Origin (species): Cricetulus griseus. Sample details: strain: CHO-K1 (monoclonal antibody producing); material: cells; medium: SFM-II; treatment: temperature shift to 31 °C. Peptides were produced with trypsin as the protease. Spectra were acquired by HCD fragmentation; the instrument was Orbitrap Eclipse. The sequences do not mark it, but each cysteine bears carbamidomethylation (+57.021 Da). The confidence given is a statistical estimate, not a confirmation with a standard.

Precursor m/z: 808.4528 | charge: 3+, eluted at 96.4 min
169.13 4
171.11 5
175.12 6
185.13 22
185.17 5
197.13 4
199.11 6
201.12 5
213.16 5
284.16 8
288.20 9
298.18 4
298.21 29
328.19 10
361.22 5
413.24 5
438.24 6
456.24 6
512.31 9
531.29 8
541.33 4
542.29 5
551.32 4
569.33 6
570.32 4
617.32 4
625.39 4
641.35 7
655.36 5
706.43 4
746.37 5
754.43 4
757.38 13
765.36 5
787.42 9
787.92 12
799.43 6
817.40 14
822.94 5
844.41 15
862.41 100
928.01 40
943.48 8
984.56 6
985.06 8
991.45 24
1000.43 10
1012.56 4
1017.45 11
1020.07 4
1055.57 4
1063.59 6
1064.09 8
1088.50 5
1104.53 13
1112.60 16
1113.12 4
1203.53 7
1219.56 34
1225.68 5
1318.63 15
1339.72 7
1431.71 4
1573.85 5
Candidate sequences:
1. TPVSALPLAPNHLGGGPIVLGAESR (prob. 90%)
PTMs: none
Matched intensity: 29%
Bonds covered: 11 of 24
Observed mass: 2422.337 Da
Assignments: {"928.01": "y19++", "1112.60": "y12", "787.92": "y16++ isotope", "787.42": "y16++", "1064.09": "y22++ isotope", "985.06": "y20++ isotope", "284.16": "int(PVS)", "456.24": "b5", "569.33": "b6", "175.12": "y1", "438.24": "b5-H2O", "199.11": "b2", "1063.59": "y22++", "984.56": "y20++", "822.94": "y17++", "1225.68": "y13", "171.11": "a2", "1573.85": "y16", "1113.12": "y23++", "551.32": "b6-H2O", "541.33": "a6", "298.18": "b3", "1020.07": "y21++", "1055.57": "y11"}
Another precursor seems to contribute: AILVDLEPGTMDSVR [z=2] - b2 185.13, b3 298.21, y3 361.22, b5 512.31, b6 625.39, b7 754.43, y8 862.41, y9 991.45, y10 1104.53, y11 1219.56, y12 1318.63, y13 1431.71